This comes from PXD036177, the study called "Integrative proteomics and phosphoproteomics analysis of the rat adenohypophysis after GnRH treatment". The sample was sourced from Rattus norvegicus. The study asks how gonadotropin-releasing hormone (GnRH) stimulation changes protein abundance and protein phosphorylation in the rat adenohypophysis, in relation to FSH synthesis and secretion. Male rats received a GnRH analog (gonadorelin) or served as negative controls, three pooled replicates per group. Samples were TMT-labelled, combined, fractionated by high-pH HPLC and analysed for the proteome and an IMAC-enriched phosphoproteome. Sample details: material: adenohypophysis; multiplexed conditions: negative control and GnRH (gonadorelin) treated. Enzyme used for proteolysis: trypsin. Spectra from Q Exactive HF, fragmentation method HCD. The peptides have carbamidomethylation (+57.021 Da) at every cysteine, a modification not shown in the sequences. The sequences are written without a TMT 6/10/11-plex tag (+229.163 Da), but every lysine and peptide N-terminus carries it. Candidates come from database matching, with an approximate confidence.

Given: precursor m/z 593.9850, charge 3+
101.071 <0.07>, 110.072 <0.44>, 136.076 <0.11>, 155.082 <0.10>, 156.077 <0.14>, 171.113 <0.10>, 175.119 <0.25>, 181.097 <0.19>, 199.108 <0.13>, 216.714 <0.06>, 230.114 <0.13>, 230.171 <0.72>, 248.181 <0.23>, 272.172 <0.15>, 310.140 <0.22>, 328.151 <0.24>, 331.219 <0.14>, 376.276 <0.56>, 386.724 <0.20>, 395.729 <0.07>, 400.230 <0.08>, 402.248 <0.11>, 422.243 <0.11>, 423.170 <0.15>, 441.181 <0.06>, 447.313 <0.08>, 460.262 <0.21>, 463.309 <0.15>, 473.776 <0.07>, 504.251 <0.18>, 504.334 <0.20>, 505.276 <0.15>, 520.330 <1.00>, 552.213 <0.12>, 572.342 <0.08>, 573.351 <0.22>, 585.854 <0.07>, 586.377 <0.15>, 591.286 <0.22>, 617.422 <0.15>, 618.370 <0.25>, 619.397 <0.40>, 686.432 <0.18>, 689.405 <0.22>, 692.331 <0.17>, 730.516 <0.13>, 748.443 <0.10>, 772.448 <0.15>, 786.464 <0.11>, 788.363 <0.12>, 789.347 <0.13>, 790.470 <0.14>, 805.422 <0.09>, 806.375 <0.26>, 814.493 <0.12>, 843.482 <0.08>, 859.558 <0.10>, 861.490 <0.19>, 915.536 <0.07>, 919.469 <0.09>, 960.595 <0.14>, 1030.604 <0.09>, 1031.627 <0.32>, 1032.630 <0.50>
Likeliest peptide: TSSIATALNTSGAGGSR (0.99)
Monoisotopic mass: 1778.9325 Da; Explained intensity: 28%; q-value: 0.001; Protein: Misshapen-like kinase 1 (Mink1, F1LP90); Residues: 674-690; Measured neutral mass: 1778.933 Da; Order taken from the database: T6-A7, G12-S16
Annotated peaks: y(1) at 175.12; tag ion at 230.17; b(1) at 331.22; y(6) at 504.25; b(3) at 505.28; y(7) at 591.29; b(4) at 618.37; b(5) at 689.41; y(8) at 692.33; b(6)-H2O at 772.45; y(9)-H2O at 788.36; y(9)-NH3 at 789.35; y(9) at 806.38; b(7)-H2O at 843.48; b(7) at 861.49; y(10) at 919.47